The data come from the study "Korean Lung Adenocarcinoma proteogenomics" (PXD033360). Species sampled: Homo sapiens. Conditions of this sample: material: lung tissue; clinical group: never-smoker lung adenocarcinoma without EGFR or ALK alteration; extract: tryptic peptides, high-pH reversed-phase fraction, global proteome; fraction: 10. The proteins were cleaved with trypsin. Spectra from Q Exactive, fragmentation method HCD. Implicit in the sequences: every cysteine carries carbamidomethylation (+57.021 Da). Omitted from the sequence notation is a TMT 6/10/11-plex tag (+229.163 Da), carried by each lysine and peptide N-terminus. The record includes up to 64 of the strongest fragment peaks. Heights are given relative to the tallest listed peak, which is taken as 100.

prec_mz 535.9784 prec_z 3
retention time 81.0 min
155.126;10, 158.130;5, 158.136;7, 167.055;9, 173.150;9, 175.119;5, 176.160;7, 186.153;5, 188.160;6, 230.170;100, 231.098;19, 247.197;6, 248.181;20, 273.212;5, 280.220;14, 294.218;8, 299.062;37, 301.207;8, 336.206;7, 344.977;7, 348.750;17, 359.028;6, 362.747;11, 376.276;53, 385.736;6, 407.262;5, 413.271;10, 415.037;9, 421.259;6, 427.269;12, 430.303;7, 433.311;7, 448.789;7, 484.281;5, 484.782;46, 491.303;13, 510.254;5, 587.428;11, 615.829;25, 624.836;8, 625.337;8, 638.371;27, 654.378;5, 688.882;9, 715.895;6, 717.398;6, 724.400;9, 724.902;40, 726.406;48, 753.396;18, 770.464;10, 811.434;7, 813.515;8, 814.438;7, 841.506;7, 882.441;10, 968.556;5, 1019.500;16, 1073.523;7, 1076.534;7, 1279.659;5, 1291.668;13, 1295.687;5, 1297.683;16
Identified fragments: 376.276 [y1]; 491.303 [y2]; 638.371 [y3]; 753.396 [y4]; 882.441 [y5]; 1019.500 [y6]; 510.254 [y6++]; 587.428 [b1]; 294.218 [b1++]; 362.747 [b2++]; 427.269 [b3++]; 968.556 [b4]; 484.782 [b4++]; 615.829 [b6++]; 230.170 [tag ion]
Rank 1: KHEDFDK
Match probability: 99%
Other candidates: none
Modified residues: only the fixed ones
Molecular formula: C64[13C]12H119N14[15N]3O20
Theoretical neutral mass: 1604.9131 Da
Precursor error: +0.2 ppm
Cleavages seen: 6 of 6
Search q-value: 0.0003